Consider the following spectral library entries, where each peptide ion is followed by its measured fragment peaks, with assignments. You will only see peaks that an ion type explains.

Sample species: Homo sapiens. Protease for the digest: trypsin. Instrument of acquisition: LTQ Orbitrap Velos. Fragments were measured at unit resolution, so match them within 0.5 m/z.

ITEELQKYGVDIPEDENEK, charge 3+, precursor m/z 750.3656
#1 '430.76','28.8' <y7(2+)>
#2 '473.18','1.7' <b4>
#3 '487.25','2.9' <y8(2+)>
#4 '581.48','4.2' <b10(2+)>
#5 '586.30','2.7' <b5>
#6 '634.18','3.0' <y5>
#7 '638.98','53.8' <b11(2+)>
#8 '686.49','8.6' <b12-18(2+)>
#9 '695.53','41.1' <b12(2+)>
#10 '714.30','6.6' <b6>
#11 '763.23','3.9' <y6>
#12 '768.57','2.6' <y13(2+)>
#13 '832.58','4.0' <y14(2+)>
#14 '842.39','3.8' <b7>
#15 '860.31','100.0' <y7>
#16 '861.31','39.4' <y7 M+1>
#17 '889.14','3.3' <y15(2+)>
#18 '953.63','3.0' <y16(2+)>
#19 '973.38','4.6' <y8>
#20 '974.40','1.9' <y8 M+1>
#21 '1005.44','1.8' <b8>
#22 '1006.53','1.4' <b8 M+1>
#23 '1018.19','10.6' <y17(2+)>
#24 '1062.45','2.6' <b9>
#25 '1063.42','1.3' <b9 M+1>
#26 '1068.73','2.3' <y18(2+)>
#27 '1088.40','7.8' <y9>
#28 '1089.40','3.8' <y9 M+1>
#29 '1161.49','2.9' <b10>
#30 '1162.62','1.6' <b10 M+1>
#31 '1276.54','6.3' <b11>
#32 '1277.56','4.5' <b11 M+1>
#33 '1389.60','8.8' <b12>
#34 '1390.61','7.3' <b12 M+1>
Estimated probability: 0.99